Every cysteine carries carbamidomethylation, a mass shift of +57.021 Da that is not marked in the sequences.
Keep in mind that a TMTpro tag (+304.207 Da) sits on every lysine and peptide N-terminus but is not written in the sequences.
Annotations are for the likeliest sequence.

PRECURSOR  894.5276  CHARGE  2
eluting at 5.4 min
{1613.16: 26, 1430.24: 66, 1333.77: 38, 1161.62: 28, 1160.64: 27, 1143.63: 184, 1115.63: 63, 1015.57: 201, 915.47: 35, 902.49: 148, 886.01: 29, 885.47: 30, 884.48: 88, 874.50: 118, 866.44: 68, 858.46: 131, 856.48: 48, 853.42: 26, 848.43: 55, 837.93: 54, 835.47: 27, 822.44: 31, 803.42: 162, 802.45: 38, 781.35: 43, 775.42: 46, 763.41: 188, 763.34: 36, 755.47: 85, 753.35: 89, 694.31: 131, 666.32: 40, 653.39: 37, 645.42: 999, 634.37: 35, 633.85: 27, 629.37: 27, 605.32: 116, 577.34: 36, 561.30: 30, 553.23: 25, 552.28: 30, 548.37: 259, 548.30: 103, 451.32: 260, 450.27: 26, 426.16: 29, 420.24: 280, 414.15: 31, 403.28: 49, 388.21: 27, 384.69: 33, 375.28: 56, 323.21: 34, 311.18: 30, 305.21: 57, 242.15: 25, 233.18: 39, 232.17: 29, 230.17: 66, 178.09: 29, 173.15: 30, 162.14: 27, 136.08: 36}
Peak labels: 451.32 -> y1, 548.37 -> y2, 645.42 -> y3, 420.24 -> b1, 548.30 -> b2, 605.32 -> b3, 803.42 -> b5, 902.49 -> b6, 1015.57 -> b7, 1143.63 -> b8, 755.47 -> y4-H2O, 884.48 -> b6-H2O, 885.47 -> b6-NH3, 775.42 -> a5, 874.50 -> a6, 1115.63 -> a8, 886.01 -> parent-NH3(2+), 242.15 -> int LQ, 305.21 -> intact tag
Proposed peptide: DQGPTVLQPPK (confidence 99%)
Molecular formula: C68[13C]14H136N16[15N]4O23; Bonds covered: 9 of 10; Protein match: Microtubule-associated protein 6 (MAP6, Q96JE9); Taxon: Homo sapiens; Neutral mass: 1787.041 Da; Residues whose order the peaks leave open: P4-T5

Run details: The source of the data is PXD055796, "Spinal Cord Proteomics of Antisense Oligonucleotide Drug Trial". Sample origin: Homo sapiens. Digested with trypsin. Spectra were acquired by HCD fragmentation; the instrument was Orbitrap Astral.